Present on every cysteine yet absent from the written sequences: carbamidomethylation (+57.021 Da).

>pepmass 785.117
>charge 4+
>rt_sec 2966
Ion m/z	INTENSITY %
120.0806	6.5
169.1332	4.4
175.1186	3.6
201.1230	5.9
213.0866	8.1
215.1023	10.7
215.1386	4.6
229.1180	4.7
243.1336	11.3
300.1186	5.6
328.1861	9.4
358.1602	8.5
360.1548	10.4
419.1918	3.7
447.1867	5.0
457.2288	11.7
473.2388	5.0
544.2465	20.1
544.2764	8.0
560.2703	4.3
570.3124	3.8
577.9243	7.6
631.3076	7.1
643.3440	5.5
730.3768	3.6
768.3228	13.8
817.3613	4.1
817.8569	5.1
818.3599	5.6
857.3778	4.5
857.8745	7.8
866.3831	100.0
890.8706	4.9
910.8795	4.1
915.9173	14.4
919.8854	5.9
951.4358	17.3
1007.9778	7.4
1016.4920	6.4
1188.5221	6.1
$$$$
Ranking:
* VDLEISPDFLAVP[+15.9949]VGGHENSHCICGNER: 0.15
* VDLEISPDFLAVPVGGH[+15.9949]ENSHCICGNER: 0.10
* VDLEISPDFLAVPVGGHENSH[+15.9949]CICGNER: 0.10
Localization is not certain.
Fragment matches (top candidate):
immonium F	120.08
y1	175.12
b2	215.10
b3	328.19
b4	457.23
b5	570.31
y16-H2O^2	910.88
y16^2	919.89
b9	1016.49

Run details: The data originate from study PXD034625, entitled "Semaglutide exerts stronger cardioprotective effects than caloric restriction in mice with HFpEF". The sample derives from Mus musculus. Proteins from plasma digested with trypsin, peptides fractionated offline (Dionex Ultimate 3000), separated by Easy-nLC 1200 and measured on Orbitrap Exploris 480 or Q Exactive HF; DDA library runs, DIA for samples. Experimental condition: material: blood plasma. Digestion was done with trypsin. The fragmentation method was HCD.